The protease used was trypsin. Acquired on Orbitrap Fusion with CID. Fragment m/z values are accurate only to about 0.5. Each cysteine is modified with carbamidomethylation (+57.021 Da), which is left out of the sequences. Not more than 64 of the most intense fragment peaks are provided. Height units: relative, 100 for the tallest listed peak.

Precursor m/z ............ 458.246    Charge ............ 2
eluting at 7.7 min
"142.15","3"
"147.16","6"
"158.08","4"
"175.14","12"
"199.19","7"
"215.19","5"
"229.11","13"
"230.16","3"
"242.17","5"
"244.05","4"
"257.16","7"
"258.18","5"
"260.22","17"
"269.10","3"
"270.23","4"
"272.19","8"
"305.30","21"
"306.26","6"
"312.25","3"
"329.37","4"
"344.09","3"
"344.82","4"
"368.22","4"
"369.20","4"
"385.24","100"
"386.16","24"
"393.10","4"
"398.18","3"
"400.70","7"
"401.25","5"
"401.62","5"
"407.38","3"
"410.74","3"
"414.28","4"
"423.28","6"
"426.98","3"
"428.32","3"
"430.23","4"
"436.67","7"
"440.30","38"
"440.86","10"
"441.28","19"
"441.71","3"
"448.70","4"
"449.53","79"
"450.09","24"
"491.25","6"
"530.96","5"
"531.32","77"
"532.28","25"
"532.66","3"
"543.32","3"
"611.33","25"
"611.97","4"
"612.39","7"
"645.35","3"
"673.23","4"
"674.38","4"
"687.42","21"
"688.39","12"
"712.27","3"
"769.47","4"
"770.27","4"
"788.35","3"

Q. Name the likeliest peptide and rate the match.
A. RLDPETGK
Posterior probability: 0.85

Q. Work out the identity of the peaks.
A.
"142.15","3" [?]
"147.16","6" [y1+]
"158.08","4" [?]
"175.14","12" [?]
"199.19","7" [?]
"215.19","5" [?]
"229.11","13" [?]
"230.16","3" [?]
"242.17","5" [a2+]
"244.05","4" [?]
"257.16","7" [?]
"258.18","5" [?]
"260.22","17" [?]
"269.10","3" [?]
"270.23","4" [b2+]
"272.19","8" [?]
"305.30","21" [y3+]
"306.26","6" [?]
"312.25","3" [?]
"329.37","4" [?]
"344.09","3" [?]
"344.82","4" [?]
"368.22","4" [b3-NH3+]
"369.20","4" [?]
"385.24","100" [b3+]
"386.16","24" [b3+ iso1]
"393.10","4" [?]
"398.18","3" [?]
"400.70","7" [?]
"401.25","5" [?]
"401.62","5" [?]
"407.38","3" [?]
"410.74","3" [?]
"414.28","4" [?]
"423.28","6" [?]
"426.98","3" [?]
"428.32","3" [?]
"430.23","4" [?]
"436.67","7" [?]
"440.30","38" [?]
"440.86","10" [?]
"441.28","19" [?]
"441.71","3" [?]
"448.70","4" [?]
"449.53","79" [precursor-H2O++]
"450.09","24" [precursor-NH3++]
"491.25","6" [?]
"530.96","5" [?]
"531.32","77" [y5+]
"532.28","25" [y5+ iso1]
"532.66","3" [?]
"543.32","3" [?]
"611.33","25" [b5+]
"611.97","4" [?]
"612.39","7" [?]
"645.35","3" [?]
"673.23","4" [?]
"674.38","4" [?]
"687.42","21" [?]
"688.39","12" [?]
"712.27","3" [b6+]
"769.47","4" [b7+]
"770.27","4" [?]
"788.35","3" [?]

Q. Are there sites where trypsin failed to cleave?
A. Cleavage was missed after R1, for a total of 1.